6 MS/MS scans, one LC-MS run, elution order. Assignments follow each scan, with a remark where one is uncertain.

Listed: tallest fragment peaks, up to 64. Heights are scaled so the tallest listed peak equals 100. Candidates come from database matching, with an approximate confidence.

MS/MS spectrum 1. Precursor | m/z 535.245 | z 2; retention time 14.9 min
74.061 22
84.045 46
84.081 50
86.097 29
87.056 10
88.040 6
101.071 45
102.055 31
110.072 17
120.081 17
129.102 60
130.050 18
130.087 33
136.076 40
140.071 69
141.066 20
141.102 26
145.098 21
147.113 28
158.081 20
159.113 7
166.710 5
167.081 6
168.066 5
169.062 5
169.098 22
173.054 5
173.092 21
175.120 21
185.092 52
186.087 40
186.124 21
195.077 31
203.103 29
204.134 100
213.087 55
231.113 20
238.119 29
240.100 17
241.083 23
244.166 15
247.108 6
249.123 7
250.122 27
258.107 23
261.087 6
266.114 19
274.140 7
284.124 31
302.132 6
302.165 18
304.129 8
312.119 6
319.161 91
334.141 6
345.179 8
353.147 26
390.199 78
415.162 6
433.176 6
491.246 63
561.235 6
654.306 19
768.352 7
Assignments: 74.06: imm T | 84.05: imm E-H2O | 84.08: imm K-NH3 | 87.06: imm N | 102.06: a1+ | 129.10: y1-H2O+ | 130.09: y1-NH3+ | 136.08: imm Y | 147.11: y1+ | 203.10: a2+ | 213.09: b2-H2O+ | 274.14: a3+ | 284.12: b3-H2O+ | 302.13: b3+ | 319.16: y2+ | 390.20: y3+ | 491.25: y4+ | 561.24: b5-H2O+ | 654.31: y5+ | 768.35: y6+
Top hit: ETANYTAD[+57.0215]K - 0.75 / none of these - 0.25
Neutral mass: 1068.475 Da

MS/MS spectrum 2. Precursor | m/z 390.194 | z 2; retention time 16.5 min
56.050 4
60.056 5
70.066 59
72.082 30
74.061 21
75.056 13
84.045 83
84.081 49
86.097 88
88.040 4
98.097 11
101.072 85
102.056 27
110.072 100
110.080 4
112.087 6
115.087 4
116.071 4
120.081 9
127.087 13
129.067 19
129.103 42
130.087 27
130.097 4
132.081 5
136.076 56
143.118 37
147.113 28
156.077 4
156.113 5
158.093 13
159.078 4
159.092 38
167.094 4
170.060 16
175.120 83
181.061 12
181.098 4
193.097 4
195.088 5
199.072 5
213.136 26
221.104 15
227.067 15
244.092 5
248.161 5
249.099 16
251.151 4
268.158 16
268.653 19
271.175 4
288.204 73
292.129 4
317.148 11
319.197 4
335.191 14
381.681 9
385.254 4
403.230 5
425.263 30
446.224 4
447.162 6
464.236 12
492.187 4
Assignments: 74.06: imm T | 84.05: imm E-H2O | 84.08: imm K-NH3 | 101.07: a2+ | 102.06: imm E | 129.07: b2+ | 129.10: y1-H2O+ | 130.09: y1-NH3+ | 147.11: y1+ | 159.09: imm W | 248.16: y2+ | 317.15: y5-NH3++ | 335.19: y3+ | 446.22: y4-H2O+ | 464.24: y4+
Top hit: GAWESTK via the M+1 peak - 0.75 / none of these - 0.25
Neutral mass: 778.373 Da (M+1 peak)

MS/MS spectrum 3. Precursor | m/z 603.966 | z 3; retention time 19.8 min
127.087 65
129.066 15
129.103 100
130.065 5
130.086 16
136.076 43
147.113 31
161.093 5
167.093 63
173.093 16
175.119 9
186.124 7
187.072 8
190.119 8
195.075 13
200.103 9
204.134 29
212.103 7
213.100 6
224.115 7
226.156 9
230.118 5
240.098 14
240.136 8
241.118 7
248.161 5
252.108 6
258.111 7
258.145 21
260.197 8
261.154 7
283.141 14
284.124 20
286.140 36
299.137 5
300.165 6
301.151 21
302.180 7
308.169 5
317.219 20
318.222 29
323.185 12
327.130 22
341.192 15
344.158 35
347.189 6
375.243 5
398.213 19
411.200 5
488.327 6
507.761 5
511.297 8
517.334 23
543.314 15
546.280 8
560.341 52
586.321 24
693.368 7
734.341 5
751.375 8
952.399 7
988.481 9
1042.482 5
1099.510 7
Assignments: 129.10: y1-H2O+ | 130.09: y1-NH3+ | 136.08: imm Y | 147.11: y1+ | 240.14: b2-H2O+ | 241.12: b2-NH3+ | 258.15: b2+ | 308.17: int LGH | 341.19: y2+ | 347.19: b6++ | 398.21: y3+ | 511.30: y4+ | 693.37: b6+ | 751.38: y6-NH3+ | 988.48: y8+ | 1042.48: b9+ | 1099.51: y9-H2O+
Top hit: KEQLGHEGYQEIGH[+57.0215]K - 0.75 / none of these - 0.25
Neutral mass: 1808.876 Da

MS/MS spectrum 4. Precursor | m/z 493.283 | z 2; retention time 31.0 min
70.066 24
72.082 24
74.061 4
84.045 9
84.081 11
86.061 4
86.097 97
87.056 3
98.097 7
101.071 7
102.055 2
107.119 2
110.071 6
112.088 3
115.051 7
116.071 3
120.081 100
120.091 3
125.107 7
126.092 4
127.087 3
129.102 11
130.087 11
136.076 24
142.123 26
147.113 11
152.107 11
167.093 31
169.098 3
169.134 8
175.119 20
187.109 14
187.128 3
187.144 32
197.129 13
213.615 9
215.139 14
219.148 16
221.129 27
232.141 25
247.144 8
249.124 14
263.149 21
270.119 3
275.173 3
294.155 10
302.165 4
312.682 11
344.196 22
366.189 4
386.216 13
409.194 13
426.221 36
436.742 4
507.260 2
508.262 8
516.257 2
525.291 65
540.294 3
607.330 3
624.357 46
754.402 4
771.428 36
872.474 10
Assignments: 72.08: imm V | 74.06: imm T | 86.10: imm L/I | 110.07: imm H | 112.09: imm R-NH3 | 120.08: imm F | 175.12: y1+ | 187.14: a2+ | 197.13: b2-H2O+ | 215.14: b2+ | 219.15: int FV-CO | 221.13: int TF-CO | 232.14: y2+ | 247.14: int FV | 249.12: int TF | 263.15: y4++ | 294.16: int VH[+57.0215] | 312.68: y5++ | 344.20: b3-H2O+ | 386.22: y6++ | 409.19: y3-NH3+ | 426.22: y3+ | 436.74: y7++ | 508.26: y4-NH3+ | 525.29: y4+ | 540.29: int FVVH[+57.0215] | 607.33: y5-NH3+ | 624.36: y5+ | 754.40: y6-NH3+ | 771.43: y6+ | 872.47: y7+
Top hit: LTFVVH[+57.0215]GR - 0.90
Protein's organism: Arabidopsis thaliana
Neutral mass: 984.551 Da

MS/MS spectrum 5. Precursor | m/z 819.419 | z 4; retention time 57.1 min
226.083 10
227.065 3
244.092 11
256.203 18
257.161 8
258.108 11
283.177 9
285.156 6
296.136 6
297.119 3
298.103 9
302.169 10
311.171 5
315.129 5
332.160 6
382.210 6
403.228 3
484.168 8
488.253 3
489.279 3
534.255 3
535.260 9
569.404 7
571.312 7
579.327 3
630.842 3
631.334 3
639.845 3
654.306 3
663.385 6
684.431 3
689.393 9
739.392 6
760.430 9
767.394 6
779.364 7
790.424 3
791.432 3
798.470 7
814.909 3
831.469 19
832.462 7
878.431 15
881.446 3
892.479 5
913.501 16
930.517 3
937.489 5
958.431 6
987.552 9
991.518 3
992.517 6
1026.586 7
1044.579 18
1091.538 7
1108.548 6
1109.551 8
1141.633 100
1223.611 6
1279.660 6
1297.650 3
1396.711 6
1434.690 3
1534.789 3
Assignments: 226.08: b2-H2O+ | 227.07: b2-NH3+ | 244.09: b2+ | 258.11: int AEG | 285.16: int GGVA | 297.12: b3-H2O+ | 298.10: b3-NH3+ | 302.17: int LST | 311.17: int PGGV | 315.13: b3+ | 382.21: int PGGVA | 484.17: b5-NH3+ | 489.28: y5+ | 571.31: y13++ | 630.84: y14-H2O++ | 631.33: y14-NH3++ | 639.85: y14++ | 689.39: y7+ | 760.43: y8+ | 790.42: y17++ | 814.91: p-NH3++++ | 831.47: y9+ | 913.50: y10-NH3+ | 987.55: y11+ | 1044.58: y12+ | 1141.63: y13+ | 1279.66: y26-NH3++ | 1434.69: b29-H2O++
Top hit: QDAEGVVSAELRNNPNLSTHPGGVAASITAAAR via the M+1 peak - 0.70 / QDAEGVVSAELRNNPN[+0.9840]LSTHPGGVAASITAAAR - 0.05 / QDAEGVVSAELRN[+0.9840]NPNLSTHPGGVAASITAAAR - 0.05 / none of these - 0.20
Either deamidation, or the instrument picked a heavier isotope.
Neutral mass: 3273.647 Da (M+1 peak)

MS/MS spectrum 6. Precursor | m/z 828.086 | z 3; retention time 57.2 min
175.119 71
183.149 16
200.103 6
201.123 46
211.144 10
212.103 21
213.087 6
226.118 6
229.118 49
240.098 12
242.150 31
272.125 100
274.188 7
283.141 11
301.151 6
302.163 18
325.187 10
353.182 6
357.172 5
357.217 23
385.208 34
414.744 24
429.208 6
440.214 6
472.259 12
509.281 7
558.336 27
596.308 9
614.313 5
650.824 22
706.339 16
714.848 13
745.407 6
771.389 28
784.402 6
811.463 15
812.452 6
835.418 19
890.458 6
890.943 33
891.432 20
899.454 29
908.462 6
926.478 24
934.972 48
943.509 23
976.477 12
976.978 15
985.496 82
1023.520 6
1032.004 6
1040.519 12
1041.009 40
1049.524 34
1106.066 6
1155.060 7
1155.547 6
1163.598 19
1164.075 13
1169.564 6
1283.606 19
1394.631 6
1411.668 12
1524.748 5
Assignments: 175.12: y1+ | 200.10: int AQ | 201.12: int DL-CO | 229.12: int DL | 242.15: int LQ | 272.13: b2+ | 274.19: y2+ | 283.14: int QTA-H2O | 301.15: int QTA | 357.22: a3+ | 385.21: b3+ | 414.74: y7++ | 429.21: int QTAQ | 472.26: y8++ | 558.34: y5+ | 596.31: b5-H2O+ | 614.31: b5+ | 650.82: y11++ | 706.34: y12-NH3++ | 714.85: y12++ | 771.39: y13++ | 835.42: y14++ | 890.94: y15-NH3++ | 899.45: y15++ | 926.48: y8-NH3+ | 934.97: y16++ | 943.51: y8+ | 976.98: y17-NH3++ | 985.50: y17++ | 1040.52: y9-H2O+ | 1041.01: y18-NH3++ | 1049.52: y18++ | 1106.07: y19++ | 1155.06: y20-NH3++ | 1169.56: y10-NH3+ | 1283.61: y11-NH3+ | 1411.67: y12-NH3+ | 1524.75: y13-NH3+
Top hit: [+43.0058]-IDLQTAQQLQNQDDNRGNIVR - 0.85 / none of these - 0.15
Neutral mass: 2481.236 Da

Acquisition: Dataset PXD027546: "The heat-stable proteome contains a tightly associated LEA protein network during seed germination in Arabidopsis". Material from Arabidopsis thaliana was analysed. The study follows Arabidopsis seed germination over 72 hours, from dry seed through 24, 36, 48, 60 and 72 hours after imbibition. It focuses on the heat-stable proteome, including late embryogenesis abundant proteins, alongside primary metabolites. Three biological replicates per time point were used for proteomics. Conditions of this sample: strain: Col-0; genotype: wild type; extract: heat-stable protein fraction. The enzyme used for digestion was trypsin. Acquired on Q Exactive HF with HCD.